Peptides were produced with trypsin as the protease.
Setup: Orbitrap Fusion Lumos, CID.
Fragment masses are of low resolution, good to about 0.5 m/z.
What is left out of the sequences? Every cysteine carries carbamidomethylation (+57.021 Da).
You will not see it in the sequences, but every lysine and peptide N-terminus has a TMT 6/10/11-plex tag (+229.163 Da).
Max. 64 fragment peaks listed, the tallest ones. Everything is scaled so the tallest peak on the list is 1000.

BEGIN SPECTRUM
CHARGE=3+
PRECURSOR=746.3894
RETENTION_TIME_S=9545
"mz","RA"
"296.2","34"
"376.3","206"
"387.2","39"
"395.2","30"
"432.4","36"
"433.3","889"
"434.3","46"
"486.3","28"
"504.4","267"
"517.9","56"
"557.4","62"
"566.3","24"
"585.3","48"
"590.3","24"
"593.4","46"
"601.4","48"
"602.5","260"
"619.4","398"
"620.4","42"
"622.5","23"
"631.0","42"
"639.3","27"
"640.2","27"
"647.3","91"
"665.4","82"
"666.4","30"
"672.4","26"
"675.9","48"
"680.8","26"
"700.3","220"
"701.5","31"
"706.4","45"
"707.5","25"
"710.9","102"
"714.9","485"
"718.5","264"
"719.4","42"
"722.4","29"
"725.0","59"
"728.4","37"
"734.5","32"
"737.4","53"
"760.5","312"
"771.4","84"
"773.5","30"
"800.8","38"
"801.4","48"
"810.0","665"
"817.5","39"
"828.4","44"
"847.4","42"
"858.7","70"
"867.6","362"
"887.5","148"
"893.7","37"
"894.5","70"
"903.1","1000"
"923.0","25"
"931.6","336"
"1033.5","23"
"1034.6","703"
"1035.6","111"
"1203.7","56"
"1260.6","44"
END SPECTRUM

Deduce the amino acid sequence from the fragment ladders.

With m/z 746.3894 and charge 3+, the precursor has a neutral mass of 2236.146 Da.

From a start of water plus a proton (19.018), the y ions read from the C-terminal end:
y1 376.3: +357.3 = K(+229.16)
y2 433.3: +57.0 = G
y3 504.4: +71.1 = A
y4 619.4: +115.0 = D
y5 718.5: +99.1 = V
y6 817.5: +99.0 = V
y 1203.7: +386.2 = a stretch of undetermined residues
Intact peptide (MH+) less the final y ion: 1033.5 = a stretch of undetermined residues

From a start of one proton (1.007), the b ions read from the N-terminal end:
b 557.4: +556.4 = a stretch of undetermined residues
b 672.4: +115.0 = D
b 773.5: +101.1 = T
b 887.5: +114.0 = N
b 1034.6: +147.1 = F
b 1260.6: +226.0 = a gap consistent with E + P, or L/I + L/I

Joining the ladders at b 1260.6 and y 817.5: 160.1 = C(+57.02)

Partial sequence: <gap 556.4>DTNF<gap 226.0>CVVDAGK.

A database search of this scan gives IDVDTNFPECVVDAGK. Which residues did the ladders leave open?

[TMT6plex]-IDV weighs 556.342, for the gap of 556.4.
PE weighs 226.095, for the gap of 226.0.
Its calculated mass is 2236.145 Da, and the precursor gives 2236.146.

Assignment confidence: 99%
Peak assignments:
* 376.3 = y1
* 433.3 = y2
* 504.4 = y3
* 619.4 = y4
* 718.5 = y5
* 817.5 = y6
* 1203.7 = y9
* 602.5 = y9++
* 675.9 = y10++
* 557.4 = b3
* 672.4 = b4
* 773.5 = b5
* 887.5 = b6
* 1034.6 = b7
* 566.3 = b8++
* 1260.6 = b9
* 631.0 = b9++
* 710.9 = b10++
* 760.5 = b11++
* 810.0 = b12++
* 867.6 = b13++
* 903.1 = b14++
* 931.6 = b15++
* 601.4 = y4-H2O
* 434.3 = y2 13C
* 620.4 = y4 13C
* 719.4 = y5 13C
* 1035.6 = b7 13C